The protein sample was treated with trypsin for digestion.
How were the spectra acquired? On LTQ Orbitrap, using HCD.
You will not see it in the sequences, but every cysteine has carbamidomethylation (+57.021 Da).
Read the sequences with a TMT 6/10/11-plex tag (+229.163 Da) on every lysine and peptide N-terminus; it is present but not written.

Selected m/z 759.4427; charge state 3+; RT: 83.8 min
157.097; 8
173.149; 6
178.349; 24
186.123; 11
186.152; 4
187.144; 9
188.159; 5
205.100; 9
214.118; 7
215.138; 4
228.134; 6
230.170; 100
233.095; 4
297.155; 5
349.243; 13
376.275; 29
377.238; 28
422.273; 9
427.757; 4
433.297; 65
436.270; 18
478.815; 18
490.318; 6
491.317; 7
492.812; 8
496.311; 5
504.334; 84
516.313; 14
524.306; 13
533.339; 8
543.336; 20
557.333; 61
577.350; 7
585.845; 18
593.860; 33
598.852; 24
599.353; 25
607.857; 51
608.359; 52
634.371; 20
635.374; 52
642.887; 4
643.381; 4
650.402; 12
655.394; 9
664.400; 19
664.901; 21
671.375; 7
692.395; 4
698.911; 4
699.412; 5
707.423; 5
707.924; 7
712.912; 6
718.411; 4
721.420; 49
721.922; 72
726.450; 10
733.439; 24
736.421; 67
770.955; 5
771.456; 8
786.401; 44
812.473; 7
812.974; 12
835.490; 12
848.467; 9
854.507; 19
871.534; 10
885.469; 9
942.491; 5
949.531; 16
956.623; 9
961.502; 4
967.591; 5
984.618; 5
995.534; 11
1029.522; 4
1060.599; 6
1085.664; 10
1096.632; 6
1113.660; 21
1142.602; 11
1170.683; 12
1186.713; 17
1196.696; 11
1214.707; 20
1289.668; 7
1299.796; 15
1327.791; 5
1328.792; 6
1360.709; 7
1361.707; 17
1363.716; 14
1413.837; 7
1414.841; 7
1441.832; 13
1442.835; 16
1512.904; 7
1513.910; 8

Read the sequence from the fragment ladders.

Precursor: m/z 759.4427; charge: 3+; neutral mass: 2275.306 Da.

y series, C-terminal residue first, counted from water plus a proton (19.018):
y1 376.275: +357.257 = K(+229.16)
y2 433.297: +57.022 = G
y3 504.334: +71.037 = A
y4 635.374: +131.040 = M
y5 736.421: +101.047 = T
y6 835.490: +99.069 = V
y7 949.531: +114.041 = N
The gap from the last y ion to the whole peptide (MH+) is 1326.78, which corresponds to an unresolved gap

With a proton (1.007) as the starting point, the b ladder from the N-terminus reads:
b1 377.238: +376.231 = F with the terminal +229.16
b2 533.339: +156.101 = R
b? 871.534: +338.195 = an unresolved gap
b? 984.618: +113.084 = L/I
b? 1113.660: +129.042 = E
b? 1214.707: +101.047 = T
b? 1327.791: +113.084 = L/I
b? 1441.832: +114.041 = N

What the steps support is FR(338.195 Da)LETLNVTMAGK; they leave the rest open. Any L could be I.

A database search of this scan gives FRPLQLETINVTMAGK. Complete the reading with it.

338.195 = PLQ (calculated 338.195)
Calculated mass 2275.313 Da; observed 2275.306 Da.

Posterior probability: 99%
Ion assignments: 376.275: y1, 433.297: y2, 504.334: y3, 635.374: y4, 736.421: y5, 835.490: y6, 949.531: y7, 377.238: b1, 533.339: b2, 871.534: b5, 436.270: b5^2, 984.618: b6, 492.812: b6^2, 1113.660: b7, 557.333: b7^2, 1214.707: b8, 607.857: b8^2, 1327.791: b9, 664.400: b9^2, 1441.832: b10, 721.420: b10^2, 770.955: b11^2, 718.411: y5-H2O, 516.313: b2-NH3, 726.450: b4-NH3, 854.507: b5-NH3, 427.757: b5-NH3^2, 967.591: b6-NH3, 1096.632: b7-NH3, 1196.696: b8-H2O, 598.852: b8-H2O^2, 655.394: b9-H2O^2, 712.912: b10-NH3^2, 812.473: b12-H2O^2, 349.243: a1, 956.623: a6, 1085.664: a7, 1186.713: a8, 1299.796: a9, 1413.837: a10, 186.123: int. NV-CO, 187.144: int. TI-CO, 205.100: int. TM-CO, 214.118: int. NV, 215.138: int. TI, 228.134: int. IN, 233.095: int. TM, 230.170: intact tag, 599.353: b8-H2O^2 M+1, 608.359: b8^2 M+1, 664.901: b9^2 M+1, 721.922: b10^2 M+1, 771.456: b11^2 M+1, 812.974: b12-H2O^2 M+1, 1328.792: b9 M+1, 1414.841: a10 M+1, 1442.835: b10 M+1
Likely co-fragmented peptide: FFFDVGSNK, charge 2, m/z 759.92; its peaks: 490.318: y2, 524.306: b2, 577.350: y3, 634.371: y4, 671.375: b3, 733.439: y5, 786.401: b4, 848.467: y6, 885.469: b5, 942.491: b6, 995.534: y7, 1029.522: b7, 1142.602: y8